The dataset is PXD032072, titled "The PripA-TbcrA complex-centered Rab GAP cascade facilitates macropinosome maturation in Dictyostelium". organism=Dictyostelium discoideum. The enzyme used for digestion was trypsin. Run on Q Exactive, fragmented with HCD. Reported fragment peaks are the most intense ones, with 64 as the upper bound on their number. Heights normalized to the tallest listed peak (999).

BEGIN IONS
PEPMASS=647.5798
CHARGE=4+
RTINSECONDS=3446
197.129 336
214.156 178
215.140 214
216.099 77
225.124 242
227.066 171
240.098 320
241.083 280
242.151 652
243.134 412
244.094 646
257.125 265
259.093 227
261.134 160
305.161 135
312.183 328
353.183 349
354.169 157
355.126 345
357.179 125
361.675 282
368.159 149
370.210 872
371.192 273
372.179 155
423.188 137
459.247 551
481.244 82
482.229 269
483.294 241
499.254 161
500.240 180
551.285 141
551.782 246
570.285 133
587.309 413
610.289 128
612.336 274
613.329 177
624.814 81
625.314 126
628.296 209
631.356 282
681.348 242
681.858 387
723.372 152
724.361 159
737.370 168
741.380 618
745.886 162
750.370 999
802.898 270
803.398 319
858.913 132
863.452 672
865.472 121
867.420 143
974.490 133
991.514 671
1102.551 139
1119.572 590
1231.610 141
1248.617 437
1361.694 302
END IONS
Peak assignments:
y2 +HR: 312.18
y3 +F: 459.25
y4 +Q: 587.31
y5 +Y: 750.37
y6 +L: 863.45
y7 +Q: 991.51
y8 +Q: 1119.57
y9 +E: 1248.62
y9++: 624.81
y10 +L: 1361.69
y10++: 681.35
y12++ +N(+0.98)Q: 802.90
y13++ +E: 867.42
b2 +IQ: 242.15
b3 +Q: 370.21
b4 +I: 483.29
b5 +E: 612.34
b6 +E: 741.38
y4-NH3: 570.29
y7-NH3: 974.49
y8-NH3: 1102.55
y8-NH3++: 551.78
y13-NH3++: 858.91
b2-NH3: 225.12
b3-NH3: 353.18
b6-H2O: 723.37
a2: 214.16
internal IE-CO: 215.14
internal N(+0.98)Q-CO: 216.10
internal EE-H2O: 241.08
internal IE: 243.13
internal N(+0.98)Q: 244.09
internal QQ: 257.13
internal EE: 259.09
internal IEE-H2O: 354.17
internal N(+0.98)QL: 357.18
internal QIE: 371.19
internal IEE: 372.18
internal QQIE: 499.25
internal QIEE: 500.24
y12++ 13C: 803.40
Hits:
1. IQQIEELEN(+0.98)QLEQQLYQFHR (0.60)
2. IQQIEELENQ(+0.98)LEQQLYQFHR (0.35)
The peaks do not settle the modification site.
Neutral mass: 2586.290 Da